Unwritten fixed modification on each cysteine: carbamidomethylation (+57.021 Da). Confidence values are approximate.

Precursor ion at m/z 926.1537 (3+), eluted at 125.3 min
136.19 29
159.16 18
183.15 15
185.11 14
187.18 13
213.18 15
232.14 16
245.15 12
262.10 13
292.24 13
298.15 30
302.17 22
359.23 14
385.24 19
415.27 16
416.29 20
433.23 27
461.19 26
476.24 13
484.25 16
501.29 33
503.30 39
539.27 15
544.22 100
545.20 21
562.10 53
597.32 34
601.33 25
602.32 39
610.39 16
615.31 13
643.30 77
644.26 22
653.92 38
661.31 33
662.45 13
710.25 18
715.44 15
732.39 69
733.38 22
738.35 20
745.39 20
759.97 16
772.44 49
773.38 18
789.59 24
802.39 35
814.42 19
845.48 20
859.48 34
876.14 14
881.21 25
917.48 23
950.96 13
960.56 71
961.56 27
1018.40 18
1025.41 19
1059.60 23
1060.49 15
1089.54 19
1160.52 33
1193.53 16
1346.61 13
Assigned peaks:
y2	232.14
y4	416.29
y5	503.30
y6	602.32
y7	715.44
y8	772.44
y9	859.48
y10	960.56
y11	1059.60
y12	1160.52
y14	1346.61
y18++	881.21
b2	183.15
b3	298.15
b4	461.19
b5	562.10
b6	661.31
b7	732.39
b8	845.48
b5-H2O	544.22
b6-H2O	643.30
a4	433.23
imm Y	136.19
b5-H2O M+1	545.20
b6-H2O M+1	644.26
b6 M+1	662.45
b7 M+1	733.38
y8 M+1	773.38
y10 M+1	961.56
y11 M+1	1060.49
Ranked matches:
1. (+26.02)-VGDYTVAIGNPFGLGETVTSGIVSALGR - 90%
Modifications: an acetaldehyde adduct on the N-terminus
Intensity explained: 61%
Backbone bonds with an ion: 19 of 27
Neutral mass: 2775.439 Da

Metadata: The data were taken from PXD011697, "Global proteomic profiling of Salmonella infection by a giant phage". Sample: Salmonella phage SPN3US. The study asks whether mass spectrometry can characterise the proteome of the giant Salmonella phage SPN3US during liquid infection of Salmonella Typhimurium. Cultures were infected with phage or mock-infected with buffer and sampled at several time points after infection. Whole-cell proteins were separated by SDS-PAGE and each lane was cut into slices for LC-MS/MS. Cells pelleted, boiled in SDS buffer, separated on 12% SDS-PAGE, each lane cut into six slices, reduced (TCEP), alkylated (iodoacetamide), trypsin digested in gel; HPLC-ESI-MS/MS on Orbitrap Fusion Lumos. Conditions of this sample: material: cells; medium: M9CA medium with glucose. For digestion, trypsin was used. The peptides were measured on Orbitrap Fusion Lumos. Expect fragment mass errors of up to 0.5 m/z.